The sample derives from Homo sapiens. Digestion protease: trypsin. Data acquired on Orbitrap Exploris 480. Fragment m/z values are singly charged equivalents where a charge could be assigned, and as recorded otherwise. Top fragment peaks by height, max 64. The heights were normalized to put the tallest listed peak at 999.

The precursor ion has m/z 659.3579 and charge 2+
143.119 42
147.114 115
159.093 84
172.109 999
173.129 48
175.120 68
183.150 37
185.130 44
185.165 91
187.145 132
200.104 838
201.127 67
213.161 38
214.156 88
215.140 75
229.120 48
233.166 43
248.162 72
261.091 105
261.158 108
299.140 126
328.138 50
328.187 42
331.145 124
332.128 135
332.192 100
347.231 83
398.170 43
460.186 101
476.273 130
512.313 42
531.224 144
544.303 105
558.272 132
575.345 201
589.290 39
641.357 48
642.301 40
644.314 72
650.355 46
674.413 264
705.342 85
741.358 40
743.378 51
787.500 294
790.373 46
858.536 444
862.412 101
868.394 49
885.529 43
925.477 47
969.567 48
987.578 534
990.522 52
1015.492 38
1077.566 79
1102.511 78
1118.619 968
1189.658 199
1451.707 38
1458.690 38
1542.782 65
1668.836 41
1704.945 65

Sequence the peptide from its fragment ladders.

The precursor has m/z 659.3579 and charge 2+, which gives a neutral mass of 1316.701 Da.

y series from the C-terminal end, starting value H2O + H+ (19.018):
y1 147.114: +128.096 = K
y2 248.162: +101.048 = T
y3 347.231: +99.069 = V
y4 476.273: +129.042 = E
y5 575.345: +99.072 = V
y6 674.413: +99.068 = V
y7 787.500: +113.087 = L/I
y8 858.536: +71.036 = A
y9 987.578: +129.042 = E
y10 1118.619: +131.041 = M
y11 1189.658: +71.039 = A
From the last y ion to the whole peptide (MH+): 128.05 = A with the terminal +57.02

b series (read from the N-terminus; start 1.007, a proton):
b2 200.104: +199.097 = maybe A + Q; order not shown
b3 331.145: +131.041 = M
b4 460.186: +129.041 = E
b5 531.224: +71.038 = A
b6 644.314: +113.090 = L/I
b7 743.378: +99.064 = V

The peptide [+57.0215]-AAMEALVVEVTK is the match, with a theoretical mass of 1316.701 Da. Note that the steps do not separate L from I.

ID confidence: good, 85%
Peak assignments: 172.109 = a2; 1118.619 = y10; 200.104 = b2; 987.578 = y9; 858.536 = y8; 787.500 = y7; 674.413 = y6; 575.345 = y5; 1189.658 = y11; 531.224 = b5; 332.128 = int(AME); 476.273 = y4; 331.145 = b3; 147.114 = y1; 261.091 = int(ME); 460.186 = b4; 185.165 = int(LV-CO); 347.231 = y3; 644.314 = b6; 248.162 = y2; 201.127 = int(VT); 743.378 = b7; 229.120 = int(VE); 173.129 = int(VT-CO); 969.567 = y9-H2O; 650.355 = precursor-H2O++; 185.130 = int(AL); 328.187 = int(VVE); 213.161 = int(LV)